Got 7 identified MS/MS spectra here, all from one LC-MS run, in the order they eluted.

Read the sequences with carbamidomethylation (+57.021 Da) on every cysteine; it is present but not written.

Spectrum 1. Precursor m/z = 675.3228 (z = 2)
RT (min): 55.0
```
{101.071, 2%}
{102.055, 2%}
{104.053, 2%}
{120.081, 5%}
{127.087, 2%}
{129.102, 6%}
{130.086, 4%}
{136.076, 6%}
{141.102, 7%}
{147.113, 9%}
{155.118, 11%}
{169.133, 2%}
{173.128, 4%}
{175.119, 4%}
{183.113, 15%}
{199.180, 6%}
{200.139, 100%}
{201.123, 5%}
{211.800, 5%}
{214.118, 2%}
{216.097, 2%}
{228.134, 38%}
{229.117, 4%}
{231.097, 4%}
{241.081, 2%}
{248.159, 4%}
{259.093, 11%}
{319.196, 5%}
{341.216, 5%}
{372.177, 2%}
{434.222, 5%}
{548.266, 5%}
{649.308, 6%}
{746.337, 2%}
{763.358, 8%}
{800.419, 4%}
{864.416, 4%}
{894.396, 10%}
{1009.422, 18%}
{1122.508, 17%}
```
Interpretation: NIIDMNTNDATK, 99%
Peak identities: imm(M) at 104.053, y1-H2O at 129.102, y1-NH3 at 130.086, y1 at 147.113, a2 at 200.139, int. ID-CO at 201.123, int. NT at 216.097, b2 at 228.134, int. ID at 229.117, y2 at 248.159, y3 at 319.196, b3 at 341.216, y4 at 434.222, y5 at 548.266, y6 at 649.308, y7-NH3 at 746.337, y7 at 763.358, y8 at 894.396, y9 at 1009.422, y10 at 1122.508

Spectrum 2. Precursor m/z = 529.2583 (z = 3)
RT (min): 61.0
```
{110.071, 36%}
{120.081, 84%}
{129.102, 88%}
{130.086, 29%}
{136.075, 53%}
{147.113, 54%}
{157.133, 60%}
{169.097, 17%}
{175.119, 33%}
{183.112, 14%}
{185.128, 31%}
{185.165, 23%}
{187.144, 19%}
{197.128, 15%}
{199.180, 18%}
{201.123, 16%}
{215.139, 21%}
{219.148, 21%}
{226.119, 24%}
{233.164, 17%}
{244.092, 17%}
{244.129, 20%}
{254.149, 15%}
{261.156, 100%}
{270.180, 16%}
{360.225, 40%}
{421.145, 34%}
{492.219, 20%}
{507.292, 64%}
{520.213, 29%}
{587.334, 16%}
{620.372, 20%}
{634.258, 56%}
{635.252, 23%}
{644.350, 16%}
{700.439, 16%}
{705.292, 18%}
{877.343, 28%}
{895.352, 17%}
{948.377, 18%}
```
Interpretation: EGDHVNAGDALFVNK, 90%
Peak identities: imm(H) at 110.071, imm(F) at 120.081, y1-H2O at 129.102, y1-NH3 at 130.086, y1 at 147.113, int. AL-CO at 157.133, int. AL at 185.128, int. AGD at 244.092, y2-NH3 at 244.129, y4 2+ at 254.149, y2 at 261.156, y3 at 360.225, b4-H2O at 421.145, y4 at 507.292, b5-H2O at 520.213, y5 at 620.372, b6-H2O at 634.258, b6-H2O M+1 at 635.252, b7-H2O at 705.292, b9-H2O at 877.343, b9 at 895.352, b10-H2O at 948.377

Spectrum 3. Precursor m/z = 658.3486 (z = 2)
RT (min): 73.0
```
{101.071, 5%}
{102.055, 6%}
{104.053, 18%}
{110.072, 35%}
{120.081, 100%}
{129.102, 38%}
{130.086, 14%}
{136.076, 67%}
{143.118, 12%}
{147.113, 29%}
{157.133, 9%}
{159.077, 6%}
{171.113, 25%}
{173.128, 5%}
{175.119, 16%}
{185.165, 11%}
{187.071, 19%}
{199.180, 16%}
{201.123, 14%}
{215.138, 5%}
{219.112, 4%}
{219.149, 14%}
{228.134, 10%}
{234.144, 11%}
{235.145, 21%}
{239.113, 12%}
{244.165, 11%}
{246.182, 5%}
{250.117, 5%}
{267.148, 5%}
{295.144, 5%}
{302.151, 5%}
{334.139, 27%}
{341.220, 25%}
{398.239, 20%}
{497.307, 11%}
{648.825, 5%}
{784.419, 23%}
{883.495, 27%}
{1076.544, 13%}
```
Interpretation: GEFVVSAEVGPPK, 99%
Peak identities: imm(E) at 102.055, imm(F) at 120.081, y1-H2O at 129.102, y1-NH3 at 130.086, y1 at 147.113, a2 at 159.077, b2 at 187.071, y2 at 244.165, b3 at 334.139, y3 at 341.220, y4 at 398.239, y5 at 497.307, y8 at 784.419, y9 at 883.495

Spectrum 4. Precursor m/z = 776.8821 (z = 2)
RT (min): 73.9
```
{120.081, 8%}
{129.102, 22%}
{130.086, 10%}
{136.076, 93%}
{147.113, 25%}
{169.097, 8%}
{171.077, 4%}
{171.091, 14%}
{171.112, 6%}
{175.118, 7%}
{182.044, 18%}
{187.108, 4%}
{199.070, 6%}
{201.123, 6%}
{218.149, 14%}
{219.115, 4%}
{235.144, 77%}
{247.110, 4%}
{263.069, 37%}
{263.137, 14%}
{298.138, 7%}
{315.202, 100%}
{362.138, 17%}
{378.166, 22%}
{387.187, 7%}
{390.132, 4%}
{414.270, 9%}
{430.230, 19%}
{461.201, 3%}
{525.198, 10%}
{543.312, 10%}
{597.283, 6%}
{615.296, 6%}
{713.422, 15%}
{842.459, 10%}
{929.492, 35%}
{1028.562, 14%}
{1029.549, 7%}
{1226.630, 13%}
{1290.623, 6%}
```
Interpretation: YVDM(ox)VSEGILDPAK, 99%
Peak identities: y1-H2O at 129.102, y1-NH3 at 130.086, imm(Y) at 136.076, y1 at 147.113, int. PA at 169.097, int. GI at 171.112, int. VS at 187.108, y2-NH3 at 201.123, y2 at 218.149, int. M(ox)V-CO at 219.115, a2 at 235.144, int. M(ox)V at 247.110, int. DM(ox) at 263.069, b2 at 263.137, y3 at 315.202, int. VDM(ox) at 362.138, b3 at 378.166, int. SEGI at 387.187, y4 at 430.230, b4-CH4SO at 461.201, b4 at 525.198, y5 at 543.312, y7 at 713.422, y8 at 842.459, y9 at 929.492, y10 at 1028.562, y10 M+1 at 1029.549, y12-CH4SO at 1226.630, y12 at 1290.623

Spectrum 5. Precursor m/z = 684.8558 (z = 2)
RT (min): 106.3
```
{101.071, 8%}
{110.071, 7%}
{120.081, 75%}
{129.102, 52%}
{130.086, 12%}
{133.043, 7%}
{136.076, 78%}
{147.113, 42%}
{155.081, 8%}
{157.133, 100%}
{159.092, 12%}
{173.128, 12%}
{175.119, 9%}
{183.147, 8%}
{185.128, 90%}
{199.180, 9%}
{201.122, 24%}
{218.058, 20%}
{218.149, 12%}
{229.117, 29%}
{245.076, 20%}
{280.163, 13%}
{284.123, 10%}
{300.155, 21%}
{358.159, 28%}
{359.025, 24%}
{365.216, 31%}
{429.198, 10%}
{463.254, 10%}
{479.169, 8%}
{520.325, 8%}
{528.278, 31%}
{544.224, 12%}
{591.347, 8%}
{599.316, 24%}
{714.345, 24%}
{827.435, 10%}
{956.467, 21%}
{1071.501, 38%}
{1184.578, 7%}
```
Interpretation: IAIDELDAYFAK, 99%
Peak identities: imm(F) at 120.081, y1-H2O at 129.102, y1-NH3 at 130.086, imm(Y) at 136.076, y1 at 147.113, a2 at 157.133, b2 at 185.128, y2-NH3 at 201.122, y2 at 218.149, int. ID at 229.117, int. DE at 245.076, int. AID at 300.155, int. IDE at 358.159, y3 at 365.216, int. AIDE at 429.198, y4 at 528.278, y5 at 599.316, y6 at 714.345, y7 at 827.435, y8 at 956.467, y9 at 1071.501, y10 at 1184.578

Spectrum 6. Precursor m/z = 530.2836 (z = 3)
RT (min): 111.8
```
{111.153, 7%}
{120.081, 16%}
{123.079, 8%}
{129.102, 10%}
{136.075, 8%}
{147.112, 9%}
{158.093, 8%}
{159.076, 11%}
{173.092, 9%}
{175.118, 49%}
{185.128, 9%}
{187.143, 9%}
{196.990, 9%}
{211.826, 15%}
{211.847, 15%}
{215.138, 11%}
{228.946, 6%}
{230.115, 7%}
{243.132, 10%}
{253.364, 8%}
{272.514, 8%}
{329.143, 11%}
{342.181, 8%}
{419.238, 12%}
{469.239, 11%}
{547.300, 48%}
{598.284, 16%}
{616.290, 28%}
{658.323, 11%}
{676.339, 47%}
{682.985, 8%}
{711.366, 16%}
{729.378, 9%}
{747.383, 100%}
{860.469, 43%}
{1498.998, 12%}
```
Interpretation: TGATGVELLAEQMIR, 99%
Peak identities: y1-NH3 at 158.093, b2 at 159.076, int. AT at 173.092, y1 at 175.118, int. LA at 185.128, int. EL-CO at 215.138, b3 at 230.115, int. EL at 243.132, int. AEQ at 329.143, y3 at 419.238, b6-H2O at 469.239, y4 at 547.300, b7-H2O at 598.284, b7 at 616.290, y5-H2O at 658.323, y5 at 676.339, b8-H2O at 711.366, b8 at 729.378, y6 at 747.383, y7 at 860.469

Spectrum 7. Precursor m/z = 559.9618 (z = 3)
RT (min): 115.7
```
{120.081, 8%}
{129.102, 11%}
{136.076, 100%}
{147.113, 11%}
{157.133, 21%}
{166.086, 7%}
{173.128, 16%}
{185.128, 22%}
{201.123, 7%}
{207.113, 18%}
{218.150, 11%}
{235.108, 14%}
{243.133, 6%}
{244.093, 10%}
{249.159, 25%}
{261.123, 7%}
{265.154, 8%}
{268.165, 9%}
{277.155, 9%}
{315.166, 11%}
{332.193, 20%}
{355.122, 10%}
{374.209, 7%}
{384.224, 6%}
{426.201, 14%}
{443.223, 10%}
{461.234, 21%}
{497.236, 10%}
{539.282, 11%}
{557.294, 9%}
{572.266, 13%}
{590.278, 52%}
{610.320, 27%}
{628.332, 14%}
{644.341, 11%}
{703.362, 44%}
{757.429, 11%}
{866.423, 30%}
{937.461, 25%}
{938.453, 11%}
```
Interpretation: IATVGDAIAYIEENAK, 99%
Peak identities: y1-H2O at 129.102, imm(Y) at 136.076, y1 at 147.113, a2 at 157.133, b2 at 185.128, y2-NH3 at 201.123, int. AY-CO at 207.113, y2 at 218.150, int. AY at 235.108, int. IE at 243.133, int. EN at 244.093, int. YI-CO at 249.159, b3-H2O at 268.165, int. YI at 277.155, y3-NH3 at 315.166, y3 at 332.193, y4-H2O at 443.223, y4 at 461.234, b6-H2O at 539.282, b6 at 557.294, y5-H2O at 572.266, y5 at 590.278, b7-H2O at 610.320, b7 at 628.332, y6 at 703.362, y7 at 866.423, y8 at 937.461, y8 M+1 at 938.453

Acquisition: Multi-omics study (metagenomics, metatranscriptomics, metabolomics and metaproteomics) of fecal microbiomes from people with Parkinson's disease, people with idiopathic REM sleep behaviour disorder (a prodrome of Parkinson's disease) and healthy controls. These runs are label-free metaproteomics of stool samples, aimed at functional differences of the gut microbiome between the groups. Sample conditions: organism: human gut metagenome; material: feces. The sample was digested using trypsin. Spectra were acquired on Q Exactive HF.